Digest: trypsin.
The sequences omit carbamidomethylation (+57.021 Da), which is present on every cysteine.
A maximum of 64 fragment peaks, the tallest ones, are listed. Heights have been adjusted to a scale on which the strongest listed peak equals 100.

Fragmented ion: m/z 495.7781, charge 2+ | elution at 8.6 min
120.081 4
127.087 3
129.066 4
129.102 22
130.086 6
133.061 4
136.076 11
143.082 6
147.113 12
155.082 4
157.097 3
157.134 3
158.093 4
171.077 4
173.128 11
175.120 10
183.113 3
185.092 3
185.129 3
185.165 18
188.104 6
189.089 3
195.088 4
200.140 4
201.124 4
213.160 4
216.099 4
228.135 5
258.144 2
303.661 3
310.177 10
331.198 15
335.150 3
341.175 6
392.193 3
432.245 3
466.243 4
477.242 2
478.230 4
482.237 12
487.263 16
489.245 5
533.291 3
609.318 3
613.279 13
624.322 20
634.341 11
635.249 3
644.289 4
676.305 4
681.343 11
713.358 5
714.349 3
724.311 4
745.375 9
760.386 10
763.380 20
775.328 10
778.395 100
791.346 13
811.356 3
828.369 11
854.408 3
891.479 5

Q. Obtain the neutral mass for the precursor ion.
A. 989.542 Da, where the mass equals 2 times (m/z − 1.00728).

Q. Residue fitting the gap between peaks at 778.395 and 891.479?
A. The spacing comes out at 113.084. That corresponds to leucine or isoleucine (L/I), residue mass 113.084.

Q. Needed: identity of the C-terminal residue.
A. It is arginine (R).

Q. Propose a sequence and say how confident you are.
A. VLPGHSAGPR, 0.99

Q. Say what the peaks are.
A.
158.093,y1-NH3
175.120,y1
185.165,a2
213.160,b2
216.099,SAG internal
303.661,y6-H2O++
341.175,y7++
487.263,y5
624.322,y6
681.343,y7
760.386,y8-H2O
778.395,y8
891.479,y9
Another precursor seems to contribute: AGVETTTPSK, 2+, precursor 495.76. Ions: b2 129.066, y1 147.113, b3 228.135, y3 331.198, y4 432.245, y5 533.291, y6 634.341, y7 763.380